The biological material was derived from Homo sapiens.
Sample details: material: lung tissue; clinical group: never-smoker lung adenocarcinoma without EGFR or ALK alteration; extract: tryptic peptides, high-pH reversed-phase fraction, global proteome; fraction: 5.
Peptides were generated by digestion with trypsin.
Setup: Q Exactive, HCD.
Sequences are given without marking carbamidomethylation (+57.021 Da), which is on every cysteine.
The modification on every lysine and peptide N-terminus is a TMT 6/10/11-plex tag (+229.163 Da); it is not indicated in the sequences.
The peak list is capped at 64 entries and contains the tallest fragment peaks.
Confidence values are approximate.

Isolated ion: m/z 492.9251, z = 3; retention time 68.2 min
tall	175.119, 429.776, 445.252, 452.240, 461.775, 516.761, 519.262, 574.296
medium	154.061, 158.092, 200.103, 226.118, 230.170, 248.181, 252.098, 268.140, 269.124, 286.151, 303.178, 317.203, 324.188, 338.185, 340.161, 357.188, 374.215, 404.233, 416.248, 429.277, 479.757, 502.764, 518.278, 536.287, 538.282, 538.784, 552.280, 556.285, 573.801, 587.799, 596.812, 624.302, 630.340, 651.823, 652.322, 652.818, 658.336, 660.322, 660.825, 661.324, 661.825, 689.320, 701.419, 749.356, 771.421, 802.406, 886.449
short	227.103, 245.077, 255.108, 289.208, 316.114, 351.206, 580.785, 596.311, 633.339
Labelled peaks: [(175.119, "y1"), (303.178, "y2"), (374.215, "y3"), (445.252, "y4"), (574.296, "y5"), (689.320, "y6"), (802.406, "y7"), (479.757, "y8²⁺"), (580.785, "y10²⁺"), (317.203, "b1"), (404.233, "b2"), (519.262, "b3"), (338.185, "b4²⁺"), (452.240, "b6²⁺"), (516.761, "b7²⁺"), (552.280, "b8²⁺"), (587.799, "b9²⁺"), (651.823, "b10²⁺"), (158.092, "y1-NH3"), (286.151, "y2-NH3"), (357.188, "y3-NH3"), (556.285, "y5-H2O"), (658.336, "b4-NH3"), (771.421, "b5-NH3"), (886.449, "b6-NH3"), (289.208, "a1"), (200.103, "internal AQ"), (245.077, "internal DE"), (316.114, "internal DEA"), (230.170, "whole tag"), (652.322, "b10²⁺ isotope"), (652.818, "b10²⁺ 2nd isotope")]
Candidate sequences:
#1 SSDRLDEAAQR [high]
Modifications: only the fixed ones | Calculated mass: 1475.7531 Da | Mass error: +0.2 ppm | Intensity explained: 59% | Backbone bonds with an ion: 10 of 10 | Species: Homo sapiens